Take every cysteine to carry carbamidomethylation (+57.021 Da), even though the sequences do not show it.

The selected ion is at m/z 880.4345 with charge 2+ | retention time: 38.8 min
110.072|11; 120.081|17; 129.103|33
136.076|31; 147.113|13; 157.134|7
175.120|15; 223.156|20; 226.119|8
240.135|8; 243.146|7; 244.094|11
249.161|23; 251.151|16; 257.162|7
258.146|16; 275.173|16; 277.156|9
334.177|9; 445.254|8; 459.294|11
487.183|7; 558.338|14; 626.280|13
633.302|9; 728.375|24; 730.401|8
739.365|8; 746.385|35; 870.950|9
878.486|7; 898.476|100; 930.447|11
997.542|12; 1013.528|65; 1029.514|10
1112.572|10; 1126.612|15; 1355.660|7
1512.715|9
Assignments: 175.12: y(1) +R; 445.25: y(5); 558.34: y(6) +I; 898.48: y(10); 997.54: y(11) +V; 1112.57: y(12) +D; 1355.66: y(14) +DQ; 277.16: b(2) +YI; 334.18: b(3) +G; 249.16: a(2); 226.12: int(PAG); 136.08: immonium Y
Best match: YIGADQDVPAGDIGVGGR
Estimated probability: 0.99
Chemical formula: C75H118N22O27
Monoisotopic mass: 1758.8537 Da
Precursor error: +0.4 ppm
Share of listed intensity explained: 37%
Cleavages seen: 9 of 17
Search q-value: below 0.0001
Precursor neutral mass: 1758.854 Da
Order not shown by the fragments: Y1-I2, D5-Q6, P9-D12, G14-G17
Another precursor seems to contribute: EGGFNKLPADAAEAIQK, charge 2, m/z 879.96; its peaks: 147.11: y(1); 244.09: b(3); 275.17: y(2); 459.29: y(4); 633.30: b(6); 746.39: b(7); 1013.53: y(10); 1126.61: y(11)

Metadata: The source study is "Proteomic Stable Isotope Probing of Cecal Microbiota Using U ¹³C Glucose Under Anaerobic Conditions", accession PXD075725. Recorded for this sample: organism: mouse cecal microbiota; treatment: 100% U-13C glucose labelling; medium: deoxygenated M9 medium with 0.3 g/L sodium thioglycolate; setting: anaerobic incubation. Digest: trypsin. Spectra from Orbitrap Fusion Lumos, fragmentation method HCD.